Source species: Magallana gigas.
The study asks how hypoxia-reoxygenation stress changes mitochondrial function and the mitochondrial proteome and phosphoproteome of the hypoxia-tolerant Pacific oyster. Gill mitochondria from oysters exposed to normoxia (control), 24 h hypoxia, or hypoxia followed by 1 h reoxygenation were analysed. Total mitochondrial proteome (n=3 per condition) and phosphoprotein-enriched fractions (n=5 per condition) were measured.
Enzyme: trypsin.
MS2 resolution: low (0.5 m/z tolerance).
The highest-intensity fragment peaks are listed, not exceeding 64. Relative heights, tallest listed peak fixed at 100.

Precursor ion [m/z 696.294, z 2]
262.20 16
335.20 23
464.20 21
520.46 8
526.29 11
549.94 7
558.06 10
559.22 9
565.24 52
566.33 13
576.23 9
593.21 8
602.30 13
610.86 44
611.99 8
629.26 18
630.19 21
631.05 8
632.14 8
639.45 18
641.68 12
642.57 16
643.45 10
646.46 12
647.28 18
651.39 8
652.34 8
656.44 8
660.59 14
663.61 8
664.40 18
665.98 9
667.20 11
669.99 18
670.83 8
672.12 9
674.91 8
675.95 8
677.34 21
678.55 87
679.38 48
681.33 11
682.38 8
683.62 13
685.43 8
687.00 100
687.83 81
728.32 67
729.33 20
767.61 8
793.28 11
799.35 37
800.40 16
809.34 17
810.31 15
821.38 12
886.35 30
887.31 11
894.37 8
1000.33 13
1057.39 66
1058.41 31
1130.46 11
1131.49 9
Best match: NGYGNSAYTSDSR
Confidence: firm, 99%
Chemical formula: C56H82N18O24
Theoretical neutral mass: 1390.5749 Da
Matched intensity: 53%
Cleavages seen: 10 of 12
Protein match: Uncharacterized protein (CGI_10008680, K1PKH9)
Neutral mass: 1390.573 Da
Stretches of unproven order: S10-D11, S12-R13
Interpreted peaks: y2 at 262.20, y4 at 464.20, y5 at 565.24, y6 at 728.32, y7 at 799.35, y8 at 886.35, y9 at 1000.33, y10 at 1057.39, y11++ at 610.86, y12++ at 639.45, b3 at 335.20, b6 at 593.21, b7 at 664.40, b11 at 1130.46, y10-H2O++ at 520.46, b6-NH3 at 576.23, b7-NH3 at 647.28, b8-H2O at 809.34, p-H2O++ at 687.00, y5 isotope at 566.33, y6 isotope at 729.33, y7 isotope at 800.40, y8 isotope at 887.31, y10 isotope at 1058.41, b11 isotope at 1131.49